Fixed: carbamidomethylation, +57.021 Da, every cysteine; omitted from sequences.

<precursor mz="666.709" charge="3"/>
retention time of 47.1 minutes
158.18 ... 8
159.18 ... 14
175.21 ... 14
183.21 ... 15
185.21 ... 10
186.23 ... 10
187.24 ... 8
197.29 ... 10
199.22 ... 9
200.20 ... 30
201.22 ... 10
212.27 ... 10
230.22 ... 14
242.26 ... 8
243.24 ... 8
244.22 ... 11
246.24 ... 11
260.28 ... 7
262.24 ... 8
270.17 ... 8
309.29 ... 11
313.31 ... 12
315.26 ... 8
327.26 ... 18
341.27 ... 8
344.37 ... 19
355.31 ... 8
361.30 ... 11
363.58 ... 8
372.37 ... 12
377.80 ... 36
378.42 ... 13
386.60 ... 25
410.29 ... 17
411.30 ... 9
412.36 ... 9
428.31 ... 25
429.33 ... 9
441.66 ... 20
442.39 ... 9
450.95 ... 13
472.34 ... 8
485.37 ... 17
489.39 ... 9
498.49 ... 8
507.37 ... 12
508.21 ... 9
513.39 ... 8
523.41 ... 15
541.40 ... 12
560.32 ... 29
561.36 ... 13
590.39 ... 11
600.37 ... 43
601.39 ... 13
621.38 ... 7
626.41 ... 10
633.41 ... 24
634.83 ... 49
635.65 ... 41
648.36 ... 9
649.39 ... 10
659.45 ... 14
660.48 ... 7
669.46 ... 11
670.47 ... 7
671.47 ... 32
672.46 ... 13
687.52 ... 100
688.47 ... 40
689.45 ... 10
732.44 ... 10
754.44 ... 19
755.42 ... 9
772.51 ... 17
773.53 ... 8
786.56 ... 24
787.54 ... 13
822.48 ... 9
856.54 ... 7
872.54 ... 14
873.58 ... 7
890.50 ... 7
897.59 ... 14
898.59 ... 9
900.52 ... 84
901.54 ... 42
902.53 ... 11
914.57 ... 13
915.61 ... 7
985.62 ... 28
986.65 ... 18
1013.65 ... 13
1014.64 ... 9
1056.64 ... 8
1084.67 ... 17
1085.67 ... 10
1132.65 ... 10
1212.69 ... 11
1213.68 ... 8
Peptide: RSQLDATQLAQVPTQTLK, 99%
Calculated monoisotopic mass: 1997.0906 Da
Share of listed intensity explained: 49%
Backbone bonds with an ion: 15 of 17
Measured neutral mass: 1997.105 Da
Annotated peaks:
y2-H2O: 242.26
y2-NH3 or b4++: 243.24
b2: 244.22
y2: 260.28
y3: 361.30
b3: 372.37
b8++: 450.95
y4-NH3: 472.34
b4: 485.37
y4: 489.39
b9-H2O++: 498.49
b9++: 507.37
y5: 590.39
b5: 600.37
b5 iso1: 601.39
y6-H2O: 669.46
b6: 671.47
b6 iso1: 672.46
y6: 687.52
y6 iso1: 688.47
b7-H2O: 754.44
b7: 772.51
b7 iso1: 773.53
y7: 786.56
y7 iso1: 787.54
a8: 872.54
y8-NH3: 897.59
y8-NH3 iso1: 898.59
b8: 900.52
b8 iso1: 901.54
y8: 914.57
y8 iso1: 915.61
y9: 985.62
y9 iso1: 986.65
b9: 1013.65
b9 iso1: 1014.64
b10: 1084.67
b10 iso1: 1085.67
b11: 1212.69
b11 iso1: 1213.68

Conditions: The analysed material came from Trypanosoma brucei. The sample: strain: procyclic form 29-13; material: mitochondrial extract; extract: streptavidin pulldown of biotinylated proteins; genotype: parental (no TurboID). The digesting enzyme was trypsin. Which instrument and fragmentation? Orbitrap Fusion Lumos and HCD. The fragment scans are low resolution (about ±0.5 m/z).